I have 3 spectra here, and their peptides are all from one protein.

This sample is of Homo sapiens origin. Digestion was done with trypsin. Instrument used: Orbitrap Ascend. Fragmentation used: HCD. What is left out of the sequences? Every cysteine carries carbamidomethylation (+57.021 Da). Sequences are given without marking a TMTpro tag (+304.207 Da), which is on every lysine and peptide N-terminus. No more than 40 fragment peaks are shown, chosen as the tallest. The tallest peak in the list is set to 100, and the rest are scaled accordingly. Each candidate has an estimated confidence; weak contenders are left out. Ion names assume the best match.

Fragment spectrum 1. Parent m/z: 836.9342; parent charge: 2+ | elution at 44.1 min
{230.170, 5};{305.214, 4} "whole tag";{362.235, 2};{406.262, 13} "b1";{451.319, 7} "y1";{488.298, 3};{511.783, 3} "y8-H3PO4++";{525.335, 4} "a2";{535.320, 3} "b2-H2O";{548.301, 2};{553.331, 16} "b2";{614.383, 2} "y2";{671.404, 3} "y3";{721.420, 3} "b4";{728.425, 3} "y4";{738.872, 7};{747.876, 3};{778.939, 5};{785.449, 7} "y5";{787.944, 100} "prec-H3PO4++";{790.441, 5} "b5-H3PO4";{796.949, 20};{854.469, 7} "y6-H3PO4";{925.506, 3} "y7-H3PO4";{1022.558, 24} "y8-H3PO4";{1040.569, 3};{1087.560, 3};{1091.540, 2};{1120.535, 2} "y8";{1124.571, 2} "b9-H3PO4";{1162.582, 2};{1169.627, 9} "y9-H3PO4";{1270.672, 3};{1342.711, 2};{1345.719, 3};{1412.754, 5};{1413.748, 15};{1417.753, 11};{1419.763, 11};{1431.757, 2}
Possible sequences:
  TFPAS(ph)GGGYK - 99%

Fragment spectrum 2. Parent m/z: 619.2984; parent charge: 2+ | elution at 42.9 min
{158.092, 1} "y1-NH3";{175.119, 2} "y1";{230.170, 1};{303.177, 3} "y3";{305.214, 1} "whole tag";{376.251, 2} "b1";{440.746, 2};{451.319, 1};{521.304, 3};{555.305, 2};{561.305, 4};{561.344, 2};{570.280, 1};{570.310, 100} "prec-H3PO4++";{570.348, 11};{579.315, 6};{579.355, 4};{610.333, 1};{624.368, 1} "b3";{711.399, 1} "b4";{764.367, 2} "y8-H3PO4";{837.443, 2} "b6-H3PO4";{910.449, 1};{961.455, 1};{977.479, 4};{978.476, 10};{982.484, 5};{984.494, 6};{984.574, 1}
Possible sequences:
  ATFSGS(ph)AGR - 95%

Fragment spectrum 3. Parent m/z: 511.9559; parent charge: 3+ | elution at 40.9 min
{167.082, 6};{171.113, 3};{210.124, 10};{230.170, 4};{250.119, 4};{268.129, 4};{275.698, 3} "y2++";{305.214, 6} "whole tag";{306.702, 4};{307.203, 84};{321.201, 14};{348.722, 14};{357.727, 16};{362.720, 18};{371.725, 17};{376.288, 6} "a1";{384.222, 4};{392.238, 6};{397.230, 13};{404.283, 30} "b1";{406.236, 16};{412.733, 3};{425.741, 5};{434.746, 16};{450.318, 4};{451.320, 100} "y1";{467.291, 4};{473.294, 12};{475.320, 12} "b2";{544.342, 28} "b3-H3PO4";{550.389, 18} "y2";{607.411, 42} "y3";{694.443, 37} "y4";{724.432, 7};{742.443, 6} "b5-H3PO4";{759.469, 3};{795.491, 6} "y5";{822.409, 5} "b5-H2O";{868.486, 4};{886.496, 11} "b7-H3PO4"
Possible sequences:
  VAS(ph)PTSGVK - 99%

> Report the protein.
Insulin receptor substrate 2 (IRS2, Q9Y4H2).

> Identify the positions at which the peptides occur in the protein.
ATFSGSAGR (603-611), TFPASGGGYK (719-728), VASPTSGVK (1098-1106).

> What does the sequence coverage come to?
28 of 1338 residues, which is 2%.